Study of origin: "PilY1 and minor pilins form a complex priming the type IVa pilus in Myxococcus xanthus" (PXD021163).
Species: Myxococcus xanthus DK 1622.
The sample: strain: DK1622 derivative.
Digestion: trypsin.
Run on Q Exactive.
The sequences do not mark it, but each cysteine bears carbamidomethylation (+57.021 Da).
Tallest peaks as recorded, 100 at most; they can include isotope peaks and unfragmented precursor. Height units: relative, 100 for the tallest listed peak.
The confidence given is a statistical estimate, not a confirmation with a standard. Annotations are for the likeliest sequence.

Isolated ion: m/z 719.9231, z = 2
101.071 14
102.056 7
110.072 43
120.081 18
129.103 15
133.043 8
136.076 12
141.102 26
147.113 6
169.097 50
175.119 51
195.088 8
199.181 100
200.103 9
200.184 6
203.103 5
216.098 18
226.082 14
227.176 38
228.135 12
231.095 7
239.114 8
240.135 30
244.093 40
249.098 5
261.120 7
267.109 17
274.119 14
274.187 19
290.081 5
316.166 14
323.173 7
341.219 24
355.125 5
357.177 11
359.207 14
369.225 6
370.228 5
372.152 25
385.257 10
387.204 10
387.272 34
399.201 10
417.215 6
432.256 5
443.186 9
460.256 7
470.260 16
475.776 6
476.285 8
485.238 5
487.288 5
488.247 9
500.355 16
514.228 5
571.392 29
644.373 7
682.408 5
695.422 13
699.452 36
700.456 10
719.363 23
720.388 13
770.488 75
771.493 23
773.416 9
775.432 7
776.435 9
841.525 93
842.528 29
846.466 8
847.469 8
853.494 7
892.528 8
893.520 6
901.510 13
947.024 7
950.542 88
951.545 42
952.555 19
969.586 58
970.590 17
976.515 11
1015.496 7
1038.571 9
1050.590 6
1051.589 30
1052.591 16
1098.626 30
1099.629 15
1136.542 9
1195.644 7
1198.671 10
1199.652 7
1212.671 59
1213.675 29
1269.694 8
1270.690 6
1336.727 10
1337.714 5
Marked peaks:
m/z 175.119: y1
m/z 274.187: y2
m/z 387.272: y3
m/z 500.355: y4
m/z 571.392: y5
m/z 699.452: y6
m/z 770.488: y7
m/z 841.525: y8
m/z 969.586: y9
m/z 1098.626: y10
m/z 1212.671: y11
m/z 227.176: b2
m/z 341.219: b3
m/z 470.260: b4
m/z 1195.644: y11-17
m/z 199.181: a2
m/z 200.103: internal-QA
m/z 216.098: internal-NE-28
m/z 226.082: internal-NE-18
m/z 228.135: internal-IN
m/z 244.093: internal-NE
m/z 357.177: internal-INE
m/z 372.152: internal-NEQ
m/z 399.201: internal-QAAQ
m/z 443.186: internal-NEQA
m/z 485.238: internal-INEQ
m/z 101.071: imm Q
m/z 102.056: imm E
m/z 200.184: a2 iso1
m/z 700.456: y6 iso1
m/z 771.493: y7 iso1
m/z 842.528: y8 iso1
m/z 970.590: y9 iso1
m/z 1099.629: y10 iso1
m/z 1213.675: y11 iso1
Peptide candidates:
  LINEQAAQAIIVR	99%
Modified residues: none; Theoretical neutral mass: 1437.8304 Da; Precursor error: +0.9 ppm; Cleavages seen: 11 of 12; From protein: FHA domain protein (MXAN_4648, Q1D3F9); Protein positions: 378-390; Measured neutral mass: 1437.832 Da
Looks chimeric with: HELCNALGILHKEEGVALR (3+), giving b2 267.109, y6 644.373, y7 773.416, y8 901.510, y9 1038.571